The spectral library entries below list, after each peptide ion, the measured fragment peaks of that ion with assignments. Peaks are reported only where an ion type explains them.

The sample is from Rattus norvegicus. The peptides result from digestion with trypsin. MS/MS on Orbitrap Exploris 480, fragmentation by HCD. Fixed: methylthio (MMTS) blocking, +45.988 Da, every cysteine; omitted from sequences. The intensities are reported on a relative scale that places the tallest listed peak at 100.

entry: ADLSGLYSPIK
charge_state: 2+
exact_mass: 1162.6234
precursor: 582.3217
864.481	100.00 [y8]
777.449	65.58 [y7]
357.250	35.72 [y3]
607.346	26.20 [y5]
187.071	22.41 [b2]
444.282	21.13 [y4]
201.124	19.07 [internal LS]
977.564	18.77 [y9]
159.076	12.78 [a2]
300.155	12.55 [b3]
147.113	11.21 [y1]
720.431	10.17 [y6]
136.076	8.20 [Imm-Y]
129.102	8.06 [y1-H2O]
173.128	7.54 [internal LS-CO]
387.190	6.39 [b4]
369.177	5.71 [b4-H2O]
1092.602	4.67 [y10]
846.472	4.64 [y8-H2O]
130.086	4.16 [y1-NH3]
211.145	3.96 [internal PI]
426.203	3.81 [b5-H2O]
157.097	3.78 [internal SP-CO]
260.198	3.74 [y2]
183.150	3.64 [internal PI-CO]
258.145	3.41 [internal LSG]
240.136	3.08 [internal LSG-H2O]
298.139	2.61 [internal DLS-H2O]
167.083	2.60 [internal SP-H2O]
444.210	2.57 [b5]
416.214	2.55 [a5]
573.319	2.44 [precursor-H2O^2+]
272.163	2.34 [a3]
316.152	2.26 [internal DLS]
185.094	2.24 [internal SP]
Probability correct: 0.99

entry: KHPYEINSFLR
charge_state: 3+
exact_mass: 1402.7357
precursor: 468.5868
136.076	100.00 [Imm-Y]
636.346	58.39 [y5]
120.081	54.03 [Imm-F]
655.323	45.20 [b5]
522.305	41.96 [y4]
175.119	41.72 [y1]
110.071	30.65 [Imm-H]
619.320	22.89 [y5-NH3]
435.272	18.83 [y3]
288.204	17.71 [y2]
266.161	16.92 [b2]
328.165	11.64 [b5^2+]
749.437	10.22 [y6]
618.344	8.82 [y5-H2O]
249.134	7.70 [b2-NH3]
732.415	7.42 [y6-NH3]
Probability correct: 0.99

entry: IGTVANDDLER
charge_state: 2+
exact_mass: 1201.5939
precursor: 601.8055
832.379	100.00 [y7]
761.341	40.82 [y6]
1089.515	39.65 [y10]
931.446	28.49 [y8]
173.128	19.93 [internal TV-CO]
272.160	18.46 [b3]
254.150	17.33 [b3-H2O]
171.113	15.34 [b2]
244.165	13.45 [a3]
592.801	12.31 [precursor-H2O^2+]
201.123	12.28 [internal TV]
175.119	11.98 [y1]
1032.497	11.77 [y9]
536.258	11.30 [y10-H2O^2+]
647.300	10.16 [y5]
532.273	9.43 [y4]
240.134	8.05 [internal GTV-H2O]
417.249	7.64 [y3]
353.219	6.59 [b4-H2O]
183.113	6.07 [internal TV-H2O]
1071.503	5.59 [y10-H2O]
329.182	4.70 [internal GTVA]
258.145	3.98 [internal GTV]
507.746	3.58 [y9-H2O^2+]
Probability correct: 0.99

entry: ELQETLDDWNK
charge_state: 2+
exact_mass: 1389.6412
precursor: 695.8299
215.139	100.00 [a2]
891.421	95.77 [y7]
677.284	76.76 [y5]
147.113	73.02 [y1]
790.373	71.49 [y6]
353.182	70.08 [b3-H2O]
565.760	63.34 [y9-H2O^2+]
129.102	59.53 [y1-H2O]
1131.504	47.27 [y9-NH3]
225.123	41.85 [b2-H2O]
1002.459	40.22 [y8-H2O]
874.392	39.88 [y7-NH3]
1148.522	39.39 [y9]
261.156	39.33 [y2]
562.263	38.53 [y4]
447.235	32.62 [y3]
130.086	27.38 [y1-NH3]
243.133	24.20 [b2]
Probability correct: 0.99

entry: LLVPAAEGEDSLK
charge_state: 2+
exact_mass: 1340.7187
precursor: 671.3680
1016.489	100.00 [y10]
227.175	80.37 [b2]
508.748	73.05 [y10^2+]
199.180	32.23 [a2]
848.399	20.45 [y8]
919.436	15.78 [y9]
1115.557	9.32 [y11]
169.097	9.17 [internal PA]
558.282	9.17 [y11^2+]
648.320	8.84 [y6]
777.362	6.93 [y7]
326.244	6.65 [b3]
141.102	6.13 [internal PA-CO]
240.134	4.13 [internal PAA]
147.113	3.90 [y1]
998.479	3.66 [y10-H2O]
369.176	3.55 [internal PAAE]
185.165	2.87 [internal LV-CO]
129.102	2.70 [y1-H2O]
347.229	2.62 [y3]
462.256	2.49 [y4]
197.128	2.16 [internal VP]
173.128	2.06 [internal SL-CO]
213.160	1.99 [internal LV]
201.123	1.72 [internal SL]
555.238	1.67 [internal PAAEGE]
759.349	1.65 [y7-H2O]
999.467	1.64 [y10-NH3]
169.134	1.60 [internal VP-CO]
130.086	1.39 [y1-NH3]
499.739	1.21 [y10-H2O^2+]
260.197	1.01 [y2]
Probability correct: 0.99

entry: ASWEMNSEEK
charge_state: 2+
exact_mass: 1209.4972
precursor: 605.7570
159.091	100.00 [Imm-W]
866.356	97.27 [y7]
737.314	81.35 [y6]
518.207	38.75 [y8-NH3^2+]
1052.435	29.86 [y8]
327.145	19.40 [b3-H2O]
131.081	19.12 [a2]
274.119	17.07 [internal SW]
848.346	16.89 [y7-H2O]
147.113	16.41 [y1]
159.076	16.02 [b2]
316.129	15.91 [internal WE]
129.102	14.32 [y1-H2O]
246.123	12.74 [internal SW-CO]
276.155	12.13 [y2]
492.232	11.13 [y4]
130.086	8.94 [y1-NH3]
526.720	8.05 [y8^2+]
1139.462	7.45 [y9]
288.134	7.03 [internal WE-CO]
258.146	6.41 [y2-H2O]
387.188	4.72 [y3-H2O]
256.108	4.66 [internal SW-H2O]
345.156	4.52 [b3]
474.198	4.50 [b4]
403.161	4.26 [internal SWE]
405.195	3.66 [y3]
1121.459	3.32 [y9-H2O]
446.205	3.05 [a4]
460.169	2.94 [internal NSEE]
Probability correct: 0.99